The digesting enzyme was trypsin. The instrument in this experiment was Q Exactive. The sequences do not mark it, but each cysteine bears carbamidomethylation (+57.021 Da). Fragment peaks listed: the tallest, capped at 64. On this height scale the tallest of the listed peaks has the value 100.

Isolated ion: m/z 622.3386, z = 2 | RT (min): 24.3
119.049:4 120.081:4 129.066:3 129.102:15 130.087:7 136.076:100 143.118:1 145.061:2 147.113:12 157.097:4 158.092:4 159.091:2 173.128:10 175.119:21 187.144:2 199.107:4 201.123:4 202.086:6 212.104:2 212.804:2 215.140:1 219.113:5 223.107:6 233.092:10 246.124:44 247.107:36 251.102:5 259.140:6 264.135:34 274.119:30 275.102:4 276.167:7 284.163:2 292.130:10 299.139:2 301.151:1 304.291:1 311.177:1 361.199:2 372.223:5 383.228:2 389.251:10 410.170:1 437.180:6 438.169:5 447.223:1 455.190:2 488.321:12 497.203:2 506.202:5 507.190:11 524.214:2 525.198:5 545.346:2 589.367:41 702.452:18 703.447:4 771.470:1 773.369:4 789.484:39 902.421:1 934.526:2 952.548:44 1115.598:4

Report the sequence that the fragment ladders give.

Neutral precursor mass: 1242.663 Da, from m/z 622.3386 at charge 2+.

y series | from C-terminus | start H2O + H+ (19.018):
y1 175.119: +156.101 = R
y2 276.167: +101.048 = T
y3 389.251: +113.084 = L/I
y4 488.321: +99.070 = V
y5 589.367: +101.046 = T
y6 702.452: +113.085 = L/I
y7 789.484: +87.032 = S
y8 952.548: +163.064 = Y
Intact peptide (MH+) less the final y ion: 291.12 = a gap that fits Q + Y (order open)

The b ladder begins at 1.007 (a proton) and is read from the N-terminus:
b2 292.130: +291.123 = a gap that fits Q + Y (order open)
b3 455.190: +163.060 = Y

These steps get as far as <gap 291.123>YSLTVLTR, leaving the gaps open. L stands for leucine or isoleucine, which have the same mass.

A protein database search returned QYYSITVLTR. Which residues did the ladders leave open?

291.123: QY, 291.122 by calculation
The peptide's calculated mass is 1242.661 Da.

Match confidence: 99%
Identified fragments: 136.076 (imm(Y)), 952.548 (y8), 589.367 (y5), 789.484 (y7), 264.135 (a2), 274.119 (b2-18), 175.119 (y1), 702.452 (y6), 488.321 (y4), 389.251 (y3), 292.130 (b2), 233.092 (internal YS-18), 173.128 (internal SI-28), 276.167 (y2), 437.180 (b3-18), 259.140 (y2-17), 223.107 (internal YS-28), 438.169 (b3-17), 251.102 (internal YS), 525.198 (b4-17), 372.223 (y3-17), 275.102 (b2-17), 158.092 (y1-17), 201.123 (internal SI), 455.190 (b3), 524.214 (b4-18), 187.144 (internal IT-28), 771.470 (y7-18), 215.140 (internal IT)